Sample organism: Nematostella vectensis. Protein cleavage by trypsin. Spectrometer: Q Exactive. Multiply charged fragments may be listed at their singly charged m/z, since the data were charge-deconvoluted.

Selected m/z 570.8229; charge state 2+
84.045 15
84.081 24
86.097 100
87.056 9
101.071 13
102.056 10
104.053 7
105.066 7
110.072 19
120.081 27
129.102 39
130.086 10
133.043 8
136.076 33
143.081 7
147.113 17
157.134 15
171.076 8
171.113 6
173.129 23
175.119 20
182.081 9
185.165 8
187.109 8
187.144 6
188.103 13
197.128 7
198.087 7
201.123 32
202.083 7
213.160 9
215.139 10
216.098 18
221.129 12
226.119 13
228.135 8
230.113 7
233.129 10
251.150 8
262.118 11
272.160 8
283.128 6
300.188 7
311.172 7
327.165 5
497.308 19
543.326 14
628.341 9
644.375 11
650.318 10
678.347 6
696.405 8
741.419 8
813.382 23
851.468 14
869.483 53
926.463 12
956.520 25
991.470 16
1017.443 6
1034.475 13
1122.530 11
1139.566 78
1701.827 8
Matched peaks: y1 +R at 175.119, y7 at 869.483, b2 +VA at 171.113, b3 +T at 272.160, b6 +QLD at 628.341, b7 +I at 741.419, y7-H2O at 851.468, Q-NH3 immonium at 84.045, L/I immonium at 86.097, Q immonium at 101.071
Suggested sequence: VATQLDIPQR 0.60; alternatively SLAPQTPLTGR 0.20; alternatively another sequence or form 0.20
More than one peptide fits the precursor and some of the fragments.
Neutral mass: 1139.631 Da